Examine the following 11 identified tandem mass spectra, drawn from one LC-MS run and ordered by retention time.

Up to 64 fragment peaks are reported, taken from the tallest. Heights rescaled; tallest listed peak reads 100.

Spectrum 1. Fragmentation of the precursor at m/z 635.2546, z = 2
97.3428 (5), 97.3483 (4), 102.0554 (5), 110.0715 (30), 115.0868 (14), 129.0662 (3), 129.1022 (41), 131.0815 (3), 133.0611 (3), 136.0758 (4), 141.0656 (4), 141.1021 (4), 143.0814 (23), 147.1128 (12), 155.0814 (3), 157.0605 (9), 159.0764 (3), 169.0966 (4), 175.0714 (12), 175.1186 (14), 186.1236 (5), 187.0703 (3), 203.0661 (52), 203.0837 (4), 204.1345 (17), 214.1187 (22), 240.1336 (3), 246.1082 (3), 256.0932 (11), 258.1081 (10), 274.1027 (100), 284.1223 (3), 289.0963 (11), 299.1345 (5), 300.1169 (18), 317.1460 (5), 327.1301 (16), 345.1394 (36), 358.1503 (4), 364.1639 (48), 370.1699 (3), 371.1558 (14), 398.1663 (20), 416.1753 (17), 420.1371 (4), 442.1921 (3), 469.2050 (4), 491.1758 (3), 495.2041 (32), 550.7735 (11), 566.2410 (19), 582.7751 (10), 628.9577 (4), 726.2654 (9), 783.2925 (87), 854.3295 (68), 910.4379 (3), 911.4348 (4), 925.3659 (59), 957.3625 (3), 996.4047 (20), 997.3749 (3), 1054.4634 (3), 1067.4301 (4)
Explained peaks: 147.11 (y(1) +K), 204.13 (y(2) +G), 364.16 (y(3) +C(+57.02)), 495.20 (y(4) +M), 566.24 (y(5) +A), 726.27 (y(6) +C(+57.02)), 783.29 (y(7) +G), 854.33 (y(8) +A), 925.37 (y(9) +A), 996.40 (y(10) +A), 203.07 (b(2) +SD), 274.10 (b(3) +A), 345.14 (b(4) +A), 416.18 (b(5) +A), 129.10 (y(1)-H2O), 186.12 (y(2)-H2O), 256.09 (b(3)-H2O), 327.13 (b(4)-H2O), 398.17 (b(5)-H2O), 469.21 (b(6)-H2O), 175.07 (a(2)), 246.11 (a(3)), 317.15 (a(4)), 115.09 (internal AA-CO), 129.07 (internal AG), 143.08 (internal AA), 159.08 (internal DA-CO), 187.07 (internal DA), 203.08 (internal AM), 214.12 (internal AAA), 258.11 (internal DAA), 289.10 (internal AGC(+57.02)), 420.14 (internal GC(+57.02)AM)
Candidates, best first: {"SDAAAAGC(+57.02)AMC(+57.02)GK": "99%"}
Calculated mass: 1268.4948 Da
Share of listed intensity explained: 81%
Backbone bonds with an ion: 11 of 12

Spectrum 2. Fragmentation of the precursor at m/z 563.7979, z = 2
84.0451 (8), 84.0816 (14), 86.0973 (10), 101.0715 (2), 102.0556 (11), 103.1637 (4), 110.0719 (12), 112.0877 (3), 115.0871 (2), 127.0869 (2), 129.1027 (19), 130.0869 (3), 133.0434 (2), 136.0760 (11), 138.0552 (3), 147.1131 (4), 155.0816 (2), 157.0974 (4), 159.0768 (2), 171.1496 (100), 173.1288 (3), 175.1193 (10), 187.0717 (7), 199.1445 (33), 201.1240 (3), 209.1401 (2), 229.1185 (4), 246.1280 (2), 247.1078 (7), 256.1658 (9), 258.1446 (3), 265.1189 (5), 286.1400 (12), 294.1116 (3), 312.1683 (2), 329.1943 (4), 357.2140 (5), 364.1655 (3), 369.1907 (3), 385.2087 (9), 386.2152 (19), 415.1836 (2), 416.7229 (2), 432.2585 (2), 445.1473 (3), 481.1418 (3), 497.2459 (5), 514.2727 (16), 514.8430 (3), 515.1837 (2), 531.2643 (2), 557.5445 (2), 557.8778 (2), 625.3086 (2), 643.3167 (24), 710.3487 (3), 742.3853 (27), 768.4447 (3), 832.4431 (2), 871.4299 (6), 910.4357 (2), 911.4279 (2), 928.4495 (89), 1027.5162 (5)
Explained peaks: 175.12 (y(1) +R), 329.19 (y(3) +PG), 386.22 (y(4) +G), 514.27 (y(5) +Q), 643.32 (y(6) +E), 742.39 (y(7) +V), 871.43 (y(8) +E), 928.45 (y(9) +G), 1027.52 (y(10) +V), 199.14 (b(2) +VV), 256.17 (b(3) +G), 385.21 (b(4) +E), 312.17 (y(3)-NH3), 369.19 (y(4)-NH3), 497.25 (y(5)-NH3), 625.31 (y(6)-H2O), 910.44 (y(9)-H2O), 911.43 (y(9)-NH3), 171.15 (a(2)), 357.21 (a(4)), 127.09 (internal GP-CO), 129.10 (internal VG-CO), 155.08 (internal GP), 157.10 (internal VG), 159.08 (internal GE-CO), 187.07 (internal GE), 201.12 (internal EV-CO), 229.12 (internal EV), 286.14 (internal VGE), 415.18 (internal GEVE), 84.05 (immonium E-H2O), 101.07 (immonium Q), 102.06 (immonium E), 112.09 (immonium R-NH3)
Candidates, best first: {"VVGEVEQGPGR": "99%"}
Calculated mass: 1125.5778 Da
Share of listed intensity explained: 79%
Backbone bonds with an ion: 9 of 10

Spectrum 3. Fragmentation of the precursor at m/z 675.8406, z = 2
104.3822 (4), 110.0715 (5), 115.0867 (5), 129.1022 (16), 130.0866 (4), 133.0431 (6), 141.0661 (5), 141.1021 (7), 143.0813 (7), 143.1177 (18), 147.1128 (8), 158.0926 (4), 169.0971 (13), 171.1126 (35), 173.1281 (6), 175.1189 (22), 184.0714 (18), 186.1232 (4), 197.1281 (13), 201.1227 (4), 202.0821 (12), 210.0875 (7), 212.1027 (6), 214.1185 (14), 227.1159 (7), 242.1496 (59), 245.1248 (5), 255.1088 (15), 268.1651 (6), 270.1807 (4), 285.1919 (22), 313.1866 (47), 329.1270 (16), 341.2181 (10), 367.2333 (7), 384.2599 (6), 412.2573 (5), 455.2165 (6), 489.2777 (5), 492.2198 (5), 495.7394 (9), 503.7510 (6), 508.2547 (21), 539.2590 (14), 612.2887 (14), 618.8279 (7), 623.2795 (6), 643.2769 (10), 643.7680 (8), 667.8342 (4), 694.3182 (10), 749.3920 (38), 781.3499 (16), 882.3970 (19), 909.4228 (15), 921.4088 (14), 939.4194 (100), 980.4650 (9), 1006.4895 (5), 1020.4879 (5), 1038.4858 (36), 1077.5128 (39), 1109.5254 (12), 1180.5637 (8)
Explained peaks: 175.12 (y(1) +R), 508.25 (y(4) +TMT), 623.28 (y(5) +D), 694.32 (y(6) +A), 781.35 (y(7) +S), 882.40 (y(8) +T), 939.42 (y(9) +G), 1038.49 (y(10) +V), 1109.53 (y(11) +A), 1180.56 (y(12) +A), 171.11 (b(2) +VA), 242.15 (b(3) +A), 313.19 (b(4) +A), 412.26 (b(5) +V), 158.09 (y(1)-NH3), 921.41 (y(9)-H2O), 143.12 (a(2)), 285.19 (a(4)), 384.26 (a(5)), 115.09 (internal AA-CO), 143.08 (internal AA), 214.12 (internal AAA)
Candidates, best first: {"VAAAVGTSADTMTR": "99%"}
Calculated mass: 1349.6609 Da
Share of listed intensity explained: 54%
Backbone bonds with an ion: 10 of 13

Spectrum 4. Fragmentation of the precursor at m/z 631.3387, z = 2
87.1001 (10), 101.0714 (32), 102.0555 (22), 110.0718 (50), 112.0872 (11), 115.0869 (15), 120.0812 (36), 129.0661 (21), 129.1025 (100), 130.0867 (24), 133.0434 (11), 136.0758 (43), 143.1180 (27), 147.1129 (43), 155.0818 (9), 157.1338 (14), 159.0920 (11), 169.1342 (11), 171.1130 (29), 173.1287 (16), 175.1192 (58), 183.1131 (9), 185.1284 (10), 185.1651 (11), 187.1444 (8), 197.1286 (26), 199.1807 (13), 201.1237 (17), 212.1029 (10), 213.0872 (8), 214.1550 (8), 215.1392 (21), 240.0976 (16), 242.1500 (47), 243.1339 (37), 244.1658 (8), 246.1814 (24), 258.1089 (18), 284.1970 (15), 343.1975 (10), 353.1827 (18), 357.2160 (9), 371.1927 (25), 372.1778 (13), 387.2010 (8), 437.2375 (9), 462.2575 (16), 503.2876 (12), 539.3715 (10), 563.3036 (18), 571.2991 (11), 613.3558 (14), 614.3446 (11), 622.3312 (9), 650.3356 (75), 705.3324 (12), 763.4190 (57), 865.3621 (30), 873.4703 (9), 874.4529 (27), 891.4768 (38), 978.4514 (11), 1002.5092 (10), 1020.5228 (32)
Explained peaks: 147.11 (y(1) +K), 246.18 (y(2) +V), 462.26 (y(4) +SE), 563.30 (y(5) +T), 650.34 (y(6) +S), 763.42 (y(7) +L), 891.48 (y(8) +Q), 1020.52 (y(9) +E), 129.07 (b(2) +GA), 242.15 (b(3) +L), 371.19 (b(4) +E), 129.10 (y(1)-H2O), 130.09 (y(1)-NH3), 357.22 (y(3)-H2O), 873.47 (y(8)-H2O), 874.45 (y(8)-NH3), 437.24 (y(8)-H2O(2+)), 1002.51 (y(9)-H2O), 353.18 (b(4)-H2O), 101.07 (a(2)), 214.16 (a(3)), 343.20 (a(4)), 622.33 (precursor-H2O(2+)), 102.06 (immonium E)
Candidates, best first: {"GALEQLSTSEVK": "90%"}
Calculated mass: 1260.6561 Da
Share of listed intensity explained: 49%
Backbone bonds with an ion: 9 of 11

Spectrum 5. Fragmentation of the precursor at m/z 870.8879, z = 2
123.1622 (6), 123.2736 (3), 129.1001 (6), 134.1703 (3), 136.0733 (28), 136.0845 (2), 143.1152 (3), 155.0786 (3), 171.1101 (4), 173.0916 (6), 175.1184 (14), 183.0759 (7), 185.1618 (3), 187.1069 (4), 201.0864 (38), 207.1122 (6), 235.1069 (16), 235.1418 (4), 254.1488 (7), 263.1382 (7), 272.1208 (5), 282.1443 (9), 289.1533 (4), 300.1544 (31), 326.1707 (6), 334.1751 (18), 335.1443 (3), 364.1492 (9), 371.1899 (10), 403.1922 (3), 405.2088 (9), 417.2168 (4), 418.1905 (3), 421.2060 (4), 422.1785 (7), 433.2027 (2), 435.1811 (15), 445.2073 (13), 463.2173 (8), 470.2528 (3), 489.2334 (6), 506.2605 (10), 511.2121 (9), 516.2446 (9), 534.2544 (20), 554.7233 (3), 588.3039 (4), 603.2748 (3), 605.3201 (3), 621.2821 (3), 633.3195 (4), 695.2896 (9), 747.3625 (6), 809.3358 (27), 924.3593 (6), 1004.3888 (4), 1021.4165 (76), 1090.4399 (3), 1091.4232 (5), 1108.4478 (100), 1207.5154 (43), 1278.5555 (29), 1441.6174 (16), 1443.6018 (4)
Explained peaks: 175.12 (y(1) +R), 422.18 (y(3) +SC(+57.02)), 695.29 (y(5) +C(+57.02)L), 809.34 (y(6) +N), 924.36 (y(7) +D), 1021.42 (y(8) +P), 511.21 (y(8)(2+)), 1108.45 (y(9) +S), 554.72 (y(9)(2+)), 1207.52 (y(10) +V), 1278.56 (y(11) +A), 1441.62 (y(12) +Y), 201.09 (b(2) +EA), 300.15 (b(3) +V), 463.22 (b(4) +Y), 534.25 (b(5) +A), 633.32 (b(6) +V), 1004.39 (y(8)-NH3), 1090.44 (y(9)-H2O), 1091.42 (y(9)-NH3), 183.08 (b(2)-H2O), 282.14 (b(3)-H2O), 445.21 (b(4)-H2O), 516.24 (b(5)-H2O), 173.09 (a(2)), 506.26 (a(5)), 187.11 (internal VS), 207.11 (internal YA-CO), 235.11 (internal YA), 235.14 (internal VY-CO), 263.14 (internal VY), 334.18 (internal AVY), 405.21 (internal AVYA), 421.21 (internal YAVS), 136.07 (immonium Y)
Candidates, best first: {"EAVYAVSPDNC(+57.02)LSC(+57.02)R": "99%"}
Calculated mass: 1739.7607 Da
Share of listed intensity explained: 81%
Backbone bonds with an ion: 11 of 14

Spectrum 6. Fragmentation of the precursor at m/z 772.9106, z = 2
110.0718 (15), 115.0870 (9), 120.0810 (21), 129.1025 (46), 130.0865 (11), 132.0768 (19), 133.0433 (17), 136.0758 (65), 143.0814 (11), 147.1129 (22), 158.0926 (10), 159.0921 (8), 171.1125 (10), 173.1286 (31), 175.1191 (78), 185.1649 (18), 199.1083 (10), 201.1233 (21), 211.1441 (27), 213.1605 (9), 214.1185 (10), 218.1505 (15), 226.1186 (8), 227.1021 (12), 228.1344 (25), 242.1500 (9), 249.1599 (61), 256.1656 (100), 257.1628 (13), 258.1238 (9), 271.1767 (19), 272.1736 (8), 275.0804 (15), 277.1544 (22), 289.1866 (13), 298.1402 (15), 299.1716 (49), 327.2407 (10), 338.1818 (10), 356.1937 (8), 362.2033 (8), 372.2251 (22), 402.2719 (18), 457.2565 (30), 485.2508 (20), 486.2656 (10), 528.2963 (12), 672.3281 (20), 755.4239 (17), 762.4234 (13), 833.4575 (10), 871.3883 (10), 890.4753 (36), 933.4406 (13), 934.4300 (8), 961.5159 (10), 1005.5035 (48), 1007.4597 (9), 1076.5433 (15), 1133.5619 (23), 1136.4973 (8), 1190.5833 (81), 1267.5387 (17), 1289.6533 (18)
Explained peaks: 147.11 (y(1) +K), 218.15 (y(2) +A), 289.19 (y(3) +A), 402.27 (y(4) +L), 762.42 (y(7) +SC(+57.02)I), 833.46 (y(8) +A), 890.48 (y(9) +G), 1005.50 (y(10) +D), 1076.54 (y(11) +A), 1133.56 (y(12) +G), 1190.58 (y(13) +G), 1289.65 (y(14) +V), 143.08 (b(2) +AA), 256.17 (b(3) +I), 129.10 (y(1)-H2O), 130.09 (y(1)-NH3), 201.12 (y(2)-NH3), 271.18 (y(3)-H2O), 115.09 (a(2)), 214.12 (internal VGG), 133.04 (immonium C(cam))
Candidates, best first: {"AAIVGGADGASC(+57.02)ILAAK": "99%"}
Calculated mass: 1543.8028 Da
Share of listed intensity explained: 41%
Backbone bonds with an ion: 13 of 16

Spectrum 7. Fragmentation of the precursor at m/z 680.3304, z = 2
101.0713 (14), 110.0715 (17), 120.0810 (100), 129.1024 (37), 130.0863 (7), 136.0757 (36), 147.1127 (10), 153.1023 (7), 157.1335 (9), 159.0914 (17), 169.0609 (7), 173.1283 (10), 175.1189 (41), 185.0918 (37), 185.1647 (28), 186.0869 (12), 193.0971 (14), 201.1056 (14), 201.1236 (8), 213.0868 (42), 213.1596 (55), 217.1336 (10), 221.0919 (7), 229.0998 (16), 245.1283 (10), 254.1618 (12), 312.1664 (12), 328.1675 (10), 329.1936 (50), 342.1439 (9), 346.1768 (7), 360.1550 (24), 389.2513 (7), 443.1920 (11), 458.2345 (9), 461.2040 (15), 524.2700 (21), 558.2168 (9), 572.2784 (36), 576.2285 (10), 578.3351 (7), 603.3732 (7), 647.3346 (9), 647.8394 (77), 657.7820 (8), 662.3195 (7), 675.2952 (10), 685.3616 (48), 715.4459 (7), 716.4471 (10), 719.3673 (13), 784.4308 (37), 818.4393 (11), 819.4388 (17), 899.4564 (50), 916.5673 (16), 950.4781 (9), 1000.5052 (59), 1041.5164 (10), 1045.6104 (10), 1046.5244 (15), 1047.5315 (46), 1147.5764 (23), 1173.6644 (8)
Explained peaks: 175.12 (y(1) +R), 329.19 (y(3) +PG), 458.23 (y(4) +E), 572.28 (y(5) +N), 685.36 (y(6) +I), 784.43 (y(7) +V), 899.46 (y(8) +D), 1000.51 (y(9) +T), 1147.58 (y(10) +F), 213.09 (b(2) +DP), 360.16 (b(3) +F), 461.20 (b(4) +T), 576.23 (b(5) +D), 675.30 (b(6) +V), 312.17 (y(3)-NH3), 342.14 (b(3)-H2O), 443.19 (b(4)-H2O), 558.22 (b(5)-H2O), 185.09 (a(2)), 185.16 (internal VI-CO), 213.16 (internal VI), 217.13 (internal PF-CO), 245.13 (internal PF), 328.17 (internal PFT-H2O), 346.18 (internal PFT), 120.08 (immonium F)
Candidates, best first: {"DPFTDVINEPGR": "99%"}
Calculated mass: 1358.6466 Da
Share of listed intensity explained: 57%
Backbone bonds with an ion: 9 of 11

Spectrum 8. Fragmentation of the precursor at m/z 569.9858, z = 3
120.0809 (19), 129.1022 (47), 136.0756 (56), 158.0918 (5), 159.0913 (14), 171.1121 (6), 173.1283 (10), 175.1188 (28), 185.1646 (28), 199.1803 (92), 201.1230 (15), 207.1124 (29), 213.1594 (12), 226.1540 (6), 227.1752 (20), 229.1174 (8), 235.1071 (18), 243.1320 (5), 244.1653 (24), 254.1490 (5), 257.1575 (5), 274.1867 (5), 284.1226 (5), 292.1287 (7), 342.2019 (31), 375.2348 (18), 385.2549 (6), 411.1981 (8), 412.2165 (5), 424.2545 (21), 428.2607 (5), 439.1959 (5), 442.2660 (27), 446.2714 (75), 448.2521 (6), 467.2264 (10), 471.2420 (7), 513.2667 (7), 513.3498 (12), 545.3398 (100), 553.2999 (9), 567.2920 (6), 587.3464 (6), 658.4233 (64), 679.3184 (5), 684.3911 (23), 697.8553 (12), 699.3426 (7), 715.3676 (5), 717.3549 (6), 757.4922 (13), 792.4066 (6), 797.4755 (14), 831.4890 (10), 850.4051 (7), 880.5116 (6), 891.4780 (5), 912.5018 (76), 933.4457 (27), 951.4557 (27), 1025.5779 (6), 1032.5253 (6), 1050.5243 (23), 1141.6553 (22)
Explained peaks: 175.12 (y(1) +R), 274.19 (y(2) +V), 375.23 (y(3) +T), 446.27 (y(4) +A), 545.34 (y(5) +V), 658.42 (y(6) +I), 757.49 (y(7) +V), 1141.66 (y(11)), 235.11 (b(2) +YA), 292.13 (b(3) +G), 439.20 (b(4) +F), 567.29 (b(5) +K), 850.41 (b(8) +PDA), 951.46 (b(9) +T), 1050.52 (b(10) +V), 158.09 (y(1)-NH3), 257.16 (y(2)-NH3), 428.26 (y(4)-H2O), 933.45 (b(9)-H2O), 467.23 (b(9)-H2O(2+)), 207.11 (a(2)), 171.11 (internal VA), 173.13 (internal TV-CO), 185.16 (internal VI-CO), 201.12 (internal TV), 213.16 (internal VI), 226.15 (internal KP), 284.12 (internal PDA), 412.22 (internal KPDA), 120.08 (immonium F), 136.08 (immonium Y)
Candidates, best first: {"YAGFKPDATVIVATVR": "99%"}
Calculated mass: 1706.9356 Da
Share of listed intensity explained: 55%
Backbone bonds with an ion: 12 of 15

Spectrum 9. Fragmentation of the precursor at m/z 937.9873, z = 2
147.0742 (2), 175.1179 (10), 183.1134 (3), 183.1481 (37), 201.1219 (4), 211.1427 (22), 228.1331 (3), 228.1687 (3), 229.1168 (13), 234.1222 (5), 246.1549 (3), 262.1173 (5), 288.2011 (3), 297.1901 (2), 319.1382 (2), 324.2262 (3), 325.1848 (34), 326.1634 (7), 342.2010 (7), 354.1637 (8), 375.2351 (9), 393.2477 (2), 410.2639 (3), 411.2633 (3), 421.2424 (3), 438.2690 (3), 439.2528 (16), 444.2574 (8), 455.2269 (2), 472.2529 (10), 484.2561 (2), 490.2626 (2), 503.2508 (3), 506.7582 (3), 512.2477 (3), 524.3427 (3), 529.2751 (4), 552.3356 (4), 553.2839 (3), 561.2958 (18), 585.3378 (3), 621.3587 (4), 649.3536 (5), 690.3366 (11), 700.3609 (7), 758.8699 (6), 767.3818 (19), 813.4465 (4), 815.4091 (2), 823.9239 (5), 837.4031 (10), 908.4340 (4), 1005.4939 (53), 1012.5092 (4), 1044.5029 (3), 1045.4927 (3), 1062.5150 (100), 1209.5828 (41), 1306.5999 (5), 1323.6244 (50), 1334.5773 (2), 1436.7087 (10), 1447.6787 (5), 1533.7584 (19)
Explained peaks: 175.12 (y(1) +R), 288.20 (y(2) +I), 375.24 (y(3) +S), 561.30 (y(5) +GE), 690.34 (y(6) +E), 837.40 (y(7) +F), 908.43 (y(8) +A), 1005.49 (y(9) +P), 503.25 (y(9)(2+)), 1062.52 (y(10) +G), 1209.58 (y(11) +F), 1323.62 (y(12) +N), 1436.71 (y(13) +I), 1533.76 (y(14) +P), 767.38 (y(14)(2+)), 823.92 (y(15)(2+) +L), 229.12 (b(2) +LD), 342.20 (b(3) +L), 439.25 (b(4) +P), 552.34 (b(5) +I), 813.45 (b(7) +NF), 1044.50 (y(10)-H2O), 1045.49 (y(10)-NH3), 1306.60 (y(12)-NH3), 758.87 (y(14)-NH3(2+)), 815.41 (y(15)-NH3(2+)), 421.24 (b(4)-H2O), 649.35 (b(6)-NH3), 201.12 (a(2)), 524.34 (a(5)), 183.15 (internal LP-CO), 211.14 (internal LP), 228.13 (internal IN), 234.12 (internal NF-CO), 262.12 (internal NF), 319.14 (internal NFG), 324.23 (internal LPI), 325.18 (internal PIN), 438.27 (internal LPIN), 472.25 (internal PINF), 529.28 (internal PINFG)
Candidates, best first: {"LDLPINFGPAFEGESIR": "99%"}
Calculated mass: 1873.9574 Da
Share of listed intensity explained: 87%
Backbone bonds with an ion: 14 of 16

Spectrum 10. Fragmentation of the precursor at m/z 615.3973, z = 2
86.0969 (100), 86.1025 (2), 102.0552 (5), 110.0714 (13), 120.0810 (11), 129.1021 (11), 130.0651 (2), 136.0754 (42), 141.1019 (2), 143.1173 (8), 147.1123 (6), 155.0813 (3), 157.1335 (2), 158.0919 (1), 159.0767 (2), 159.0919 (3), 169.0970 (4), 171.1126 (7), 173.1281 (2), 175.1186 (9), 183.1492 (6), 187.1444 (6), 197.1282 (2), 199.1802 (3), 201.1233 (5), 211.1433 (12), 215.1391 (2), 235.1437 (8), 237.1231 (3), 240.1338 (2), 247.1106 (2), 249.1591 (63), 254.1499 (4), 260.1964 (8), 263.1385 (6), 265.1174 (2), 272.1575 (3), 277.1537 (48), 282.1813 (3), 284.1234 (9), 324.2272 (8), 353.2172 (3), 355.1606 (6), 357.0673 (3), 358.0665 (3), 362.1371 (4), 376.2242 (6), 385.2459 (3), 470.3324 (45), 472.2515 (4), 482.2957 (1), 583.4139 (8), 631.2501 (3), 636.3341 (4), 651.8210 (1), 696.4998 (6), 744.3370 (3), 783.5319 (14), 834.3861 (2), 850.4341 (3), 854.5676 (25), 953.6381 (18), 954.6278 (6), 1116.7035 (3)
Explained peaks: 147.11 (y(1) +K), 260.20 (y(2) +L), 470.33 (y(4) +PL), 583.41 (y(5) +L), 696.50 (y(6) +I), 783.53 (y(7) +S), 854.57 (y(8) +A), 953.64 (y(9) +V), 1116.70 (y(10) +Y), 277.15 (b(2) +IY), 376.22 (b(3) +V), 129.10 (y(1)-H2O), 249.16 (a(2)), 143.12 (internal VA-CO), 159.08 (internal AS), 171.11 (internal VA), 173.13 (internal SI-CO), 183.15 (internal LP-CO), 201.12 (internal SI), 211.14 (internal LP), 235.14 (internal YV-CO), 254.15 (internal ASI-H2O), 263.14 (internal YV), 272.16 (internal ASI), 324.23 (internal ILP), 385.25 (internal ASIL), 86.10 (immonium L/I), 136.08 (immonium Y)
Candidates, best first: {"IYVASILPLLK": "99%"}
Calculated mass: 1228.7795 Da
Share of listed intensity explained: 78%
Backbone bonds with an ion: 9 of 10

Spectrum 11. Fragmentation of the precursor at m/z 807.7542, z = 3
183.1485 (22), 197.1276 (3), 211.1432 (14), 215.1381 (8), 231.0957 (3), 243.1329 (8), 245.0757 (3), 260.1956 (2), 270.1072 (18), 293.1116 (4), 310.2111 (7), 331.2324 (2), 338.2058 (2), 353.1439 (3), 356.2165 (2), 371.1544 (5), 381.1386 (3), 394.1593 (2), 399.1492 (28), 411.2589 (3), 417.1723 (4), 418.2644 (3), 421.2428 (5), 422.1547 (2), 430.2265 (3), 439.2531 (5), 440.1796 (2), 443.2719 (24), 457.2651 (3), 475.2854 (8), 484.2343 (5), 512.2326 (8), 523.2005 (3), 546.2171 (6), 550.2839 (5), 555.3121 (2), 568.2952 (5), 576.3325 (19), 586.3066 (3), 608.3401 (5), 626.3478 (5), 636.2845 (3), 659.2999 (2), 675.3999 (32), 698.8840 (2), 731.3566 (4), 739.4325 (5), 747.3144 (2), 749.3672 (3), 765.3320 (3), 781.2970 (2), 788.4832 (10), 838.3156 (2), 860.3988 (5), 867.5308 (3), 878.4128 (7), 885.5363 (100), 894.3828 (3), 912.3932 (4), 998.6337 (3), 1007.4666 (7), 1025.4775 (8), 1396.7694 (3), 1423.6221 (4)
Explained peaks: 260.20 (y(2) +LK), 331.23 (y(3) +A), 418.26 (y(4) +S), 475.29 (y(5) +G), 576.33 (y(6) +T), 675.40 (y(7) +V), 338.21 (y(7)(2+)), 788.48 (y(8) +I), 885.54 (y(9) +P), 443.27 (y(9)(2+)), 1396.77 (y(14)), 698.88 (y(14)(2+)), 243.13 (b(2) +EL), 356.22 (b(3) +L), 457.27 (b(4) +T), 586.31 (b(5) +E), 749.37 (b(6) +Y), 878.41 (b(7) +E), 1025.48 (b(8) +F), 1423.62 (b(12)), 867.53 (y(9)-H2O), 439.25 (b(4)-H2O), 568.30 (b(5)-H2O), 731.36 (b(6)-H2O), 860.40 (b(7)-H2O), 1007.47 (b(8)-H2O), 215.14 (a(2)), 183.15 (internal IP-CO), 211.14 (internal IP), 231.10 (internal TE), 245.08 (internal DE), 270.11 (internal PGD), 293.11 (internal EY), 310.21 (internal PIV), 394.16 (internal TEY), 399.15 (internal PGDE), 411.26 (internal PIVT), 417.17 (internal FPGD), 422.15 (internal EYE), 440.18 (internal YEF), 512.23 (internal PGDEI), 523.20 (internal TEYE), 555.31 (internal PIVTGS)
Candidates, best first: {"ELLTEYEFPGDEIPIVTGSALK": "99%"}
Calculated mass: 2420.2363 Da
Share of listed intensity explained: 85%
Backbone bonds with an ion: 16 of 21

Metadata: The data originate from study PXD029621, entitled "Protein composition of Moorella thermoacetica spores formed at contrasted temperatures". Species of origin: Moorella thermoacetica ATCC 39073. The sample: strain: ATCC 39073; material: spores; treatment: sporulation at 55 °C; medium: meat liver agar; extract: total spore protein extract. Digestion protease: trypsin. MS2 spectra: HCD, acquired on Exactive Plus.